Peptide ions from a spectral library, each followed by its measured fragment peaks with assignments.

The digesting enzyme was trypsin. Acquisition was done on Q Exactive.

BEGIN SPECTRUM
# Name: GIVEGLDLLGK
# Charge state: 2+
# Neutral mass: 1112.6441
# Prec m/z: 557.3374
mass|Abund [%]|Ion
83.232|27|
103.058|13|
120.085|49|
136.082|19|
143.123|100|a2
171.119|89|b2
172.087|15|
175.123|15|
183.156|16|
187.077|22|
187.149|23|
197.134|19|
198.087|14|
201.127|27|
204.138|66|y2
213.131|20|
213.163|51|
223.113|15|
227.183|27|
228.141|19|
229.125|32|
240.163|16|
244.094|14|
256.150|18|
261.149|14|
270.189|15|b3
272.166|27|
278.130|16|
282.154|20|
283.150|36|
285.664|14|
286.144|76|internal-VEG
294.923|17|
310.184|29|
314.176|21|
317.228|27|y3
342.204|19|internal-IVE
345.115|16|
354.213|22|
370.170|13|
371.238|16|a4
376.197|17|
387.194|16|
397.179|39|
399.235|36|b4
415.191|25|internal-EGLD
415.264|15|
419.188|14|
430.310|25|y4
483.325|33|
510.266|24|
520.321|25|y10-NH3^2
529.293|13|
545.347|22|y5
575.358|15|
598.376|13|
599.345|20|
659.302|16|
709.308|15|
715.447|49|y7
754.422|18|
844.490|67|y8
846.486|20|
943.553|14|y9
END SPECTRUM
Chance of being right: 99%